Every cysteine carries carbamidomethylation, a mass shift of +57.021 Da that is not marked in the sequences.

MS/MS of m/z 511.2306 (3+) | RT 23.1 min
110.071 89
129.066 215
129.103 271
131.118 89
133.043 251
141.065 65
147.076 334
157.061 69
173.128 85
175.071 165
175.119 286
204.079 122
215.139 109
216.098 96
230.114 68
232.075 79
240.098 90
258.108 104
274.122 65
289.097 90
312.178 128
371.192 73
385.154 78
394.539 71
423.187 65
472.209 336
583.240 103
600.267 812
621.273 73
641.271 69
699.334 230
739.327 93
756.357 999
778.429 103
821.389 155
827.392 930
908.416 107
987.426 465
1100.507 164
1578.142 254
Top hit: SSQELCAGVQCHR
Estimated confidence: firm, 99%
Calculated mass: 1530.6667 Da | Matched intensity: 80% | Backbone bonds with an ion: 10 of 12 | Precursor neutral mass: 1530.670 Da
Assignments: 175.12 (y1), 312.18 (y2), 472.21 (y3), 600.27 (y4), 699.33 (y5), 756.36 (y6), 827.39 (y7), 987.43 (y8), 1100.51 (y9), 175.07 (b2), 583.24 (y4-NH3), 739.33 (y6-NH3), 157.06 (b2-H2O), 147.08 (a2), 129.07 (internal AG), 204.08 (internal CA-CO), 216.10 (internal SQ), 230.11 (internal QE-CO), 232.08 (internal CA), 240.10 (internal QE-H2O), 258.11 (internal QE), 274.12 (internal LC), 289.10 (internal QC), 371.19 (internal QEL), 110.07 (Imm-H), 133.04 (Imm-C(cam))

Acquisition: This sample is of Schistosoma mansoni origin. Proteins were cut into peptides with trypsin.